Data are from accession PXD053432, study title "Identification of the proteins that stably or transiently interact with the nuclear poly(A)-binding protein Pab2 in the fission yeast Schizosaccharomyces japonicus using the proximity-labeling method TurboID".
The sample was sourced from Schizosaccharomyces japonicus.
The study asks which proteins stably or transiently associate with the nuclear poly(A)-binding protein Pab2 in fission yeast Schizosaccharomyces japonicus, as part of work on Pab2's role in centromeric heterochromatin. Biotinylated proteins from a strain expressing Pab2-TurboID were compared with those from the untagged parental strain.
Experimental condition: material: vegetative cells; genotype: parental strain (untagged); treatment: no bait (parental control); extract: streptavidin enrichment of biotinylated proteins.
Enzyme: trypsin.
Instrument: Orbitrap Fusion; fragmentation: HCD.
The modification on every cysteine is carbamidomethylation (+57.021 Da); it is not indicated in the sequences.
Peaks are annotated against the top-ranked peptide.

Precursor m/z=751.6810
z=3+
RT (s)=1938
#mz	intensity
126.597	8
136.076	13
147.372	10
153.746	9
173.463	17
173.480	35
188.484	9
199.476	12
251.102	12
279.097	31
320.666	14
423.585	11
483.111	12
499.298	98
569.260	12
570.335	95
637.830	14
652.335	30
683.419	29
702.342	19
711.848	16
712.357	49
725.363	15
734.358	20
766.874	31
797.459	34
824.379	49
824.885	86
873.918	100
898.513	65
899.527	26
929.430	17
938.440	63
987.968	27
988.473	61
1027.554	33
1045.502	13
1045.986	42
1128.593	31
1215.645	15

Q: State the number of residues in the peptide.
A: 19 amino acid residues.

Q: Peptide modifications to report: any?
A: Nope.

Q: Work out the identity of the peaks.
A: 652.34 = y5 | 637.83 = y11^2 | 702.34 = y12^2 | 766.87 = y13^2 | 824.38 = y14^2 | 873.92 = y15^2 | 938.44 = y16^2 | 987.97 = y17^2 | 1045.50 = y18^2 | 279.10 = b2 | 929.43 = y16-18^2 | 251.10 = a2 | 136.08 = Imm-Y | 824.89 = y14^2 M+1 | 988.47 = y17^2 M+1

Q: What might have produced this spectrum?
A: {"YDVEVDEESPRPGQQTFEK": "99%"}

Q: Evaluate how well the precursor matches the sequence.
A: Since the calculated m/z is 751.6817, the error works out to -1.0 ppm.

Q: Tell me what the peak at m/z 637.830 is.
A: The peak at m/z 637.830 belongs to y11^2, i.e. the last 11 residues (SPRPGQQTFEK), charge 2+.

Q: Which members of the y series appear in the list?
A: y5, y11, y12, y13, y14, y15, y16, y17 and y18.